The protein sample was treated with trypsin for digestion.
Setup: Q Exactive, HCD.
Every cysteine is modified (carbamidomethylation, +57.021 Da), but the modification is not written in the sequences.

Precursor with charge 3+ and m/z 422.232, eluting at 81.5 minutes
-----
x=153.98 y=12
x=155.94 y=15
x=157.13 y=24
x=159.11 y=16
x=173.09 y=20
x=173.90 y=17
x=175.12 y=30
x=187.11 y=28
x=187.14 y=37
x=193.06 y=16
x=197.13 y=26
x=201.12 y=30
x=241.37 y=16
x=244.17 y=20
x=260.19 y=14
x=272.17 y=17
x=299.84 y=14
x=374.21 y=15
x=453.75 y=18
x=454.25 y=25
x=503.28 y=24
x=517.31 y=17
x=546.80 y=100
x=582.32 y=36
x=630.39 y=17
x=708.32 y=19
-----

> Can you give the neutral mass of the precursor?
1263.674 Da, i.e. (m/z − 1.00728) × 3.

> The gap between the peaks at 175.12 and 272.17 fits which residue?
Between the peaks lies a gap of 97.05, matching proline (P), for which the residue mass is 97.05.

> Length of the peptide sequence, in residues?
11 residues.

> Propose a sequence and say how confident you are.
{"TASVISFMRPR": 0.99}

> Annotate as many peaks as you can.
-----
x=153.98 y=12 [n/a]
x=155.94 y=15 [n/a]
x=157.13 y=24 [n/a]
x=159.11 y=16 [n/a]
x=173.09 y=20 [b2+]
x=173.90 y=17 [n/a]
x=175.12 y=30 [y1+]
x=187.11 y=28 [n/a]
x=187.14 y=37 [n/a]
x=193.06 y=16 [n/a]
x=197.13 y=26 [n/a]
x=201.12 y=30 [n/a]
x=241.37 y=16 [n/a]
x=244.17 y=20 [n/a]
x=260.19 y=14 [n/a]
x=272.17 y=17 [y2+]
x=299.84 y=14 [n/a]
x=374.21 y=15 [n/a]
x=453.75 y=18 [y7++]
x=454.25 y=25 [n/a]
x=503.28 y=24 [y8++]
x=517.31 y=17 [n/a]
x=546.80 y=100 [y9++]
x=582.32 y=36 [y10++]
x=630.39 y=17 [n/a]
x=708.32 y=19 [n/a]
-----

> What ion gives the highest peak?
Ion y9++ is the peak at m/z 546.80: the last 9 residues (SVISFMRPR), charge 2+.